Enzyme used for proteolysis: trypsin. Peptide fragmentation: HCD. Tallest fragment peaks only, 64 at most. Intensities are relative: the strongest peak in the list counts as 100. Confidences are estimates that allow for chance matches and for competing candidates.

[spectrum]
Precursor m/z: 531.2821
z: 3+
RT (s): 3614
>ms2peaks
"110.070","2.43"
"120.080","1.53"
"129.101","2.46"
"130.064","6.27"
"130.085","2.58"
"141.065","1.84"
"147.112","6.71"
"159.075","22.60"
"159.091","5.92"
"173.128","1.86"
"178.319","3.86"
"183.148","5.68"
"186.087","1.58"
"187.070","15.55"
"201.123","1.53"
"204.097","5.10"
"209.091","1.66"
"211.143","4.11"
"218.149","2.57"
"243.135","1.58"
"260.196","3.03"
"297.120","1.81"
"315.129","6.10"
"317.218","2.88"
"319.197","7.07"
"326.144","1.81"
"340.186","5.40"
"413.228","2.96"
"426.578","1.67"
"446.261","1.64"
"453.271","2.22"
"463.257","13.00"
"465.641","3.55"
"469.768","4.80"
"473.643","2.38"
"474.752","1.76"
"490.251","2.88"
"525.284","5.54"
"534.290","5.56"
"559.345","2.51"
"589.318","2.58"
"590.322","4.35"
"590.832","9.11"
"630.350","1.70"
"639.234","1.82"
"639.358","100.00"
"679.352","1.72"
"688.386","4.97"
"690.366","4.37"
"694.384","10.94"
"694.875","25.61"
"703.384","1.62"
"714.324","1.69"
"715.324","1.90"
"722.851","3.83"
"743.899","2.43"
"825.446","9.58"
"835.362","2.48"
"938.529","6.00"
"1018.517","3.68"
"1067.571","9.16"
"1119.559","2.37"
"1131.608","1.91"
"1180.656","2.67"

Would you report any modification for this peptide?
Nope.

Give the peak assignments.
147.112 [y1]; 260.196 [y2]; 317.218 [y3]; 446.261 [y4]; 559.345 [y5]; 688.386 [y6]; 825.446 [y7]; 413.228 [y7++]; 938.529 [y8]; 469.768 [y8++]; 1067.571 [y9]; 534.290 [y9++]; 1180.656 [y10]; 590.832 [y10++]; 639.358 [y11++]; 703.384 [y12++]; 187.070 [b2]; 315.129 [b3]; 129.101 [y1-H2O]; 130.085 [y1-NH3]; 630.350 [y11-H2O++]; 694.384 [y12-H2O++]; 694.875 [y12-NH3++]; 297.120 [b3-H2O]; 159.075 [a2]; 525.284 [parent-H2O+++]; 183.148 [internal PL-CO]; 211.143 [internal PL]; 243.135 [internal LE]; 340.186 [internal PLE]; 453.271 [internal PLEL]; 110.070 [imm(H)]

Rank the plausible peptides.
DAQPLELHEIEGIK (99%)

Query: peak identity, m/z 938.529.
m/z 938.529 corresponds to y8, i.e. the last 8 residues (LHEIEGIK), charge 1+.

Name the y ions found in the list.
y1, y2, y3, y4, y5, y6, y7, y8, y9, y10, y11 and y12.